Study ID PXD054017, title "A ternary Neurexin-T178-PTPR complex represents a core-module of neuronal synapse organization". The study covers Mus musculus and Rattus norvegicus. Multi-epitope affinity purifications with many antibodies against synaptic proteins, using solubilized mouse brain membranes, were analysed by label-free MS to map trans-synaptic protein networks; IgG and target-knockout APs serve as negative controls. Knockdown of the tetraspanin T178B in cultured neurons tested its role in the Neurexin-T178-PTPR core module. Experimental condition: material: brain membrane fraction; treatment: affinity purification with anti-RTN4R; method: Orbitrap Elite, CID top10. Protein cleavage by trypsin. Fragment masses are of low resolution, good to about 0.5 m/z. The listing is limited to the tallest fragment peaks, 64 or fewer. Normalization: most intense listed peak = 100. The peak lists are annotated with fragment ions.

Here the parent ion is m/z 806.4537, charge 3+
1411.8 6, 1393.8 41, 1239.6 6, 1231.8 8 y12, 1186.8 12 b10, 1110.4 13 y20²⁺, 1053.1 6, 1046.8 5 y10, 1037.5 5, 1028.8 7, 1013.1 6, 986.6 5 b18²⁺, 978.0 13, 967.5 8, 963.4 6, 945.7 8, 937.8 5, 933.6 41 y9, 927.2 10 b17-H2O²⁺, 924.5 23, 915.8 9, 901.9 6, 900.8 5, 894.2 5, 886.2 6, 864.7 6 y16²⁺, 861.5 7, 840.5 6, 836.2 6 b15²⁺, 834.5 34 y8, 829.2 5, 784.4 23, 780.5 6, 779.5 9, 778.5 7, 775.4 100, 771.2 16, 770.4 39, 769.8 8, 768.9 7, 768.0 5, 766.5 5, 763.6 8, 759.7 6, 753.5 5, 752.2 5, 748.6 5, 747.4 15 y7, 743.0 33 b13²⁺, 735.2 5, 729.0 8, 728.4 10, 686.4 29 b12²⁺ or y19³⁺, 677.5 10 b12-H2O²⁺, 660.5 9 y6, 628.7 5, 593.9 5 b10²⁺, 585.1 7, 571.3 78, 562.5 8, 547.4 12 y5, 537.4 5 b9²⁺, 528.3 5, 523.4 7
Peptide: PTYTNLNRLIGQIVSSITASLR
Confidence: secure
Modifications: none
Share of listed intensity explained: 31%
Bonds covered: 11 of 21
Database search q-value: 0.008
Stretches of unproven order: P1-T2, Y3-L6, N7-L9, G11-Q12, A19-R22